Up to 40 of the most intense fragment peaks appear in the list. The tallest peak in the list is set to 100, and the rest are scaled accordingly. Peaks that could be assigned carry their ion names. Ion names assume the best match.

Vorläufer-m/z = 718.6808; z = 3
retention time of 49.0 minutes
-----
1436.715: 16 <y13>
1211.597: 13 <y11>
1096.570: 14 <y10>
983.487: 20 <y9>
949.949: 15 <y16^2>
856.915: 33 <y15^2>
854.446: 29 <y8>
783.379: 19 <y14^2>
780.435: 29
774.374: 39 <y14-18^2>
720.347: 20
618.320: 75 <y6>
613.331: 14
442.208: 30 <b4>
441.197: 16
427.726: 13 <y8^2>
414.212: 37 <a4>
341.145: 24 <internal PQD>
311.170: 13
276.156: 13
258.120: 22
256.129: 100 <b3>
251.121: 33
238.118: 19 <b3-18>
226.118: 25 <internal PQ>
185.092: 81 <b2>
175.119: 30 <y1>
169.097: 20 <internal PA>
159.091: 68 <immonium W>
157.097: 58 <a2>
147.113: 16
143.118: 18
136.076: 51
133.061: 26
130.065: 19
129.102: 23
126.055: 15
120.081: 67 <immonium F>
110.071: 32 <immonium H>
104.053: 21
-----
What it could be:
- SPAWFEPQDLEHVGGSIER, probability 0.99
Modifications: none
Formula: C96H140N26O31
Theoretical neutral mass: 2153.0178 Da
Intensity explained: 72%
Bond coverage: 11 of 18
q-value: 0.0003
Precursor neutral mass: 2153.021 Da
Order not fixed by the main ion series: S1-P2, P7-Q8, H12-V13, G14-E18

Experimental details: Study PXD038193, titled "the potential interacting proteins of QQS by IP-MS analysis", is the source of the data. The sample was prepared from Arabidopsis thaliana. Experimental condition: material: anthers; time: flower stage 12-15; genotype: wild type; extract: anti-FLAG immunoprecipitation. Protease for the digest: trypsin. Acquisition: HCD on LTQ.